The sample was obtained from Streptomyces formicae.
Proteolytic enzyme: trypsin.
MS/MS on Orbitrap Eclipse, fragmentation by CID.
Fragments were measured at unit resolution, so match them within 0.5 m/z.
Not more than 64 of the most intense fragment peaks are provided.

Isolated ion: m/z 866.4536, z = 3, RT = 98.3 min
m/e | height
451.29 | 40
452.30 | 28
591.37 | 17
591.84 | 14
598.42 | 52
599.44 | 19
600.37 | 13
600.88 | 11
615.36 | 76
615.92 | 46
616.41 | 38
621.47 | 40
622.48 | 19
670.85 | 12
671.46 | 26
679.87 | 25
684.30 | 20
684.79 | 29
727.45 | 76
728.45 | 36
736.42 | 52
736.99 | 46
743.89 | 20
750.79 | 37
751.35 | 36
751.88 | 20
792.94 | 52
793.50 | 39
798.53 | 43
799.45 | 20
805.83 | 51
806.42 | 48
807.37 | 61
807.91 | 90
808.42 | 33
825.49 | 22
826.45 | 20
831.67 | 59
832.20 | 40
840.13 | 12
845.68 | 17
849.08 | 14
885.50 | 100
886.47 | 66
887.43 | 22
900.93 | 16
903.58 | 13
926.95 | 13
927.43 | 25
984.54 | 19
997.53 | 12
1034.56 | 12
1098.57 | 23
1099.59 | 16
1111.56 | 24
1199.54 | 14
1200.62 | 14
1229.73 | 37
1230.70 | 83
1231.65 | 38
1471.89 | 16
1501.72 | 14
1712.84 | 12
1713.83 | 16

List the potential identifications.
{"[TMTpro]-FYPLGDTTWDLVSAEM[Oxidation]K[TMTpro]": 0.99}

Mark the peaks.
y5 (885.50), y3 (727.45), b2 (615.36), y5 iso1 (886.47), b11(2+) (807.37), y2 (598.42), y4 (798.53), y1 (451.29), y3 iso1 (728.45), b10(2+) (751.35), b7 (1098.57), b4 (825.49), b9-H2O(2+) or a3 (684.30), y4 iso1 (799.45), y2 iso1 (599.44), y6 (984.54), b8-H2O(2+) (591.37), b7 iso1 (1099.59), b13(2+) (900.93), b8 (1199.54), b14-H2O(2+) (926.95), b6 (997.53), b12 (1712.84)

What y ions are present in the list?
y1, y2, y3, y4, y5 and y6.

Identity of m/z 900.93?
At m/z 900.93 the ion is b13(2+), which denotes the first 13 residues (FYPLGDTTWDLVS), charge 2+.

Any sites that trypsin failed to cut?
No site was missed.